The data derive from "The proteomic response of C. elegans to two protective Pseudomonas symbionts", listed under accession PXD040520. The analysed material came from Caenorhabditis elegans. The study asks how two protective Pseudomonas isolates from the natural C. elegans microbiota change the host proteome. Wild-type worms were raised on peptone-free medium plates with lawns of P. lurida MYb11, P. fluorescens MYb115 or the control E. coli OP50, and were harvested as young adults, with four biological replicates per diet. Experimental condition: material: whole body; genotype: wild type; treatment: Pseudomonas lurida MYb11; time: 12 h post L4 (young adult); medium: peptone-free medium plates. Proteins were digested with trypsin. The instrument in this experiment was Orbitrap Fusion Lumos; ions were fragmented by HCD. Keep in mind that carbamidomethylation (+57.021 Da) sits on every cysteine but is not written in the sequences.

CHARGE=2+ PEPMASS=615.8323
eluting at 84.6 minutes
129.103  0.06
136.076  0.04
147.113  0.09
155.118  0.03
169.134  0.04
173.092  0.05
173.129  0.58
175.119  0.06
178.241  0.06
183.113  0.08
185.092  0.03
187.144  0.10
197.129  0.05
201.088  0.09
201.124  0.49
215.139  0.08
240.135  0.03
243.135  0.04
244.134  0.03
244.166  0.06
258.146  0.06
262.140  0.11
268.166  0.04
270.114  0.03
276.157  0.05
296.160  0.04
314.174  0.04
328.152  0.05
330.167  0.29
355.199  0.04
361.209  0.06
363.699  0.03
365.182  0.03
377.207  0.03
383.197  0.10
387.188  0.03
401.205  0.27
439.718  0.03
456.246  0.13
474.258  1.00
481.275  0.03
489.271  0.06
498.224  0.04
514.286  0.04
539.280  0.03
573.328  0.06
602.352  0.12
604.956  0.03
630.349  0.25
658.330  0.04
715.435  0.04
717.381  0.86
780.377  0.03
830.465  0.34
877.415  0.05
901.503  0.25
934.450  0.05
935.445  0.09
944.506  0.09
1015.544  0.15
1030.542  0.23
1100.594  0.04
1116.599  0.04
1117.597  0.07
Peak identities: 129.103: y(1)-H2O; 147.113: y(1); 169.134: internal-VP-CO; 173.092: internal-EA-CO; 173.129: a(2); 183.113: b(2)-H2O; 197.129: internal-VP; 201.088: internal-EA; 201.124: b(2); 215.139: internal-LE-CO; 243.135: internal-LE; 258.146: y(2)-H2O; 276.157: y(2); 296.160: internal-LEA-H2O; 314.174: internal-LEA; 328.152: internal-PTE; 330.167: b(3); 355.199: internal-GVPT; 377.207: y(3); 383.197: b(4)-H2O; 401.205: b(4); 456.246: y(4)-H2O; 474.258: y(4); 514.286: b(5); 573.328: y(5); 630.349: y(6); 717.381: y(7); 830.465: y(8); 901.503: y(9); 1030.542: y(10)
Putative IDs: {"SLEAISGVPTEK": "99%"}
Formula: C53H91N13O20
Cleavages seen: 10 of 11
Source protein: Elongator complex protein 2 (elpc-2, Q9NEW7)
Neutral mass: 1229.650 Da